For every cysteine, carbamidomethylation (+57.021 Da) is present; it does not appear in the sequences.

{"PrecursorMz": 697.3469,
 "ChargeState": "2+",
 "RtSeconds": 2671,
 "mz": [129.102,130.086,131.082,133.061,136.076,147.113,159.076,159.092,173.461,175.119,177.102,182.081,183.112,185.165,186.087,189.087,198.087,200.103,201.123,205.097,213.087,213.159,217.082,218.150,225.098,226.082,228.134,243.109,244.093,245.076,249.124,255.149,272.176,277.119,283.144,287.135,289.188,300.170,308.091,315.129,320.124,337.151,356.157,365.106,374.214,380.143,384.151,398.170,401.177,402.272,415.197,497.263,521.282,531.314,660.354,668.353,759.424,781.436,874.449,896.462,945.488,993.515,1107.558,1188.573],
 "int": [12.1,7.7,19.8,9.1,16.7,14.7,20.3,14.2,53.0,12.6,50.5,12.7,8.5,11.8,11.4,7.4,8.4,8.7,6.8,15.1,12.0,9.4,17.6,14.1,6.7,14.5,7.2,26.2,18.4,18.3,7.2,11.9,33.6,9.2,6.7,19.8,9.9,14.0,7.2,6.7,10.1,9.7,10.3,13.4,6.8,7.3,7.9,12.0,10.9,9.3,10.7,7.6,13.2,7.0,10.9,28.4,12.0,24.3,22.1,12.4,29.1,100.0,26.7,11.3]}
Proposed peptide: SAQNPDIFFQAR [very high, 99%]
Cleavages seen: 9 of 11 | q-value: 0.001 | Measured neutral mass: 1392.679 Da | Peptide ends: one end was not made by the enzyme | Residues whose order the peaks leave open: S1-A2, Q10-A11
What each peak is: 993.515 = y8, 668.353 = y5, 1107.558 = y9, 781.436 = y6, 159.076 = b2, 287.135 = b3, 131.082 = a2, 521.282 = y4, 175.119 = y1, 896.462 = y7, 401.177 = b4, 384.151 = b4-NH3, 497.263 = y8(2+), 374.214 = y3

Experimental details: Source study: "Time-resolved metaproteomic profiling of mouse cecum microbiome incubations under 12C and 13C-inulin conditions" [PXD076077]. Proteolysis: trypsin. Mass spectrometer: Orbitrap Fusion. Fragmentation method: HCD.